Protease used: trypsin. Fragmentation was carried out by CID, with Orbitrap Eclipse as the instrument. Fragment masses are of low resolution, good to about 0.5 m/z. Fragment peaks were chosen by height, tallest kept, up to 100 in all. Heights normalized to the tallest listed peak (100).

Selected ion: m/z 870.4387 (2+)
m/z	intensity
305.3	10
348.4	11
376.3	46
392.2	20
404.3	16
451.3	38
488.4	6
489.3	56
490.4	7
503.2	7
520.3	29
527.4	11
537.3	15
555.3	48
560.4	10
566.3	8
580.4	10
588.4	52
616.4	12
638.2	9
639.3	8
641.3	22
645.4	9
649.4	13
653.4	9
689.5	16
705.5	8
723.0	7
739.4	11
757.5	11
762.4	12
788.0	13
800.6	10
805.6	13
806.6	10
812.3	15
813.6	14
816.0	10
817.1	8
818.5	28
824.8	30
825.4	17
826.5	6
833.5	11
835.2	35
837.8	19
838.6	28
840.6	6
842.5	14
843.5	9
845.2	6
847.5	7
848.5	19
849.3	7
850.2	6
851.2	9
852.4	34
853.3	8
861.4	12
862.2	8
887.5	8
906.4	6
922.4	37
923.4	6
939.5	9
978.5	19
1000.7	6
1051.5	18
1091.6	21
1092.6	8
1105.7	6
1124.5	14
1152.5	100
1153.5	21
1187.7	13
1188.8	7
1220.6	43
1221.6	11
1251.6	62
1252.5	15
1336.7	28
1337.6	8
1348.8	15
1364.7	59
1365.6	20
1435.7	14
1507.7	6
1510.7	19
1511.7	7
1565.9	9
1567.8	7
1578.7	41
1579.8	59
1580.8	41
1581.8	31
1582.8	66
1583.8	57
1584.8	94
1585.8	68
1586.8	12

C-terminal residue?
R, that is, arginine.

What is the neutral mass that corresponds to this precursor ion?
1738.863 Da, calculated as (m/z − 1.00728) × 2.

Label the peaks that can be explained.
a1 (348.4), b1 (376.3), y3 (392.2), b2 (489.3), b2 13C (490.4), y4-NH3 (503.2), y4 (520.3), a3 (560.4), b3 (588.4), y5 (649.4), b4 (689.5), y6 (762.4), b5-H2O (800.6), b5 (818.5), prec-H2O(2+) (861.4), y7 (922.4), y7 13C (923.4), b6 (978.5), y8 (1051.5), b7 (1091.6), b7 13C (1092.6), y9 (1152.5), y9 13C (1153.5), b8 (1220.6), b8 13C (1221.6), y10 (1251.6), y10 13C (1252.5), b9 (1348.8), y11 (1364.7), y11 13C (1365.6), b11 (1565.9)

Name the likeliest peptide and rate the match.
{"(tmtpro)-ALVTEC(cam)LEQC(cam)GR": "99%"}

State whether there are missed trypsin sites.
No, none.